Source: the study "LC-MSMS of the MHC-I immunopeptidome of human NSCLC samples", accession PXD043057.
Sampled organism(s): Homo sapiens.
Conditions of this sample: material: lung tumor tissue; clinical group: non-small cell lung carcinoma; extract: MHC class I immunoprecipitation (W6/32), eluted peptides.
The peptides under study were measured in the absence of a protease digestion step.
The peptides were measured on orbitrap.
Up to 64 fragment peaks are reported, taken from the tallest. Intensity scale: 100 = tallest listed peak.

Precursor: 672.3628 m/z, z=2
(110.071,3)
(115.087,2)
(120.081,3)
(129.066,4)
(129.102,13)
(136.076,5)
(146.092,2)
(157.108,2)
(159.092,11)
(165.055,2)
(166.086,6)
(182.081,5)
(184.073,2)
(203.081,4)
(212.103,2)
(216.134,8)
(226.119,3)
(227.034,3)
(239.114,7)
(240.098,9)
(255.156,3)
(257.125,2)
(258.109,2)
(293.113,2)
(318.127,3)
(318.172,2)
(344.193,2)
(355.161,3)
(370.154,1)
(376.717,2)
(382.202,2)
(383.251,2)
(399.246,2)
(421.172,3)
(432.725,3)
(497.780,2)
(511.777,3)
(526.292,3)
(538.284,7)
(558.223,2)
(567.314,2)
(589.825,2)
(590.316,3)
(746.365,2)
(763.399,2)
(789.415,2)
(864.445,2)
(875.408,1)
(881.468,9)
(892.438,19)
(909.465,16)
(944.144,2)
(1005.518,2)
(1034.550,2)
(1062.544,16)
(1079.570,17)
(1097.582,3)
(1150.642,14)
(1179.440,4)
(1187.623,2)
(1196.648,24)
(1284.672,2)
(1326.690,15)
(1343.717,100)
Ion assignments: 166.09 [y1+ +F], 789.42 [y7+], 1187.62 [y10+ +QRN], 909.47 [b7+], 511.78 [b8++ +L], 1079.57 [b9+ +G], 589.83 [b10++ +V], 538.28 [b4-NH3+], 318.17 [b5-NH3++], 763.40 [b6-NH3+], 382.20 [b6-NH3++], 892.44 [b7-NH3+], 1005.52 [b8-NH3+], 1062.54 [b9-NH3+], 881.47 [a7+], 1343.72 [p+], 355.16 [internal PQE], 120.08 [immonium F]
Rank 1: RQRNPQELGVF
Confidence: 99%
Chemical formula: C58H94N20O17
Monoisotopic mass: 1342.7106 Da
Precursor error: +0.3 ppm
Bonds covered: 6 of 10
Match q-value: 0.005
Protein match: Ras and Rab interactor 2 (RIN2, Q8WYP3)
Species: Homo sapiens
Neutral mass: 1342.711 Da
Residues whose order the peaks leave open: Q2-N4, P5-E7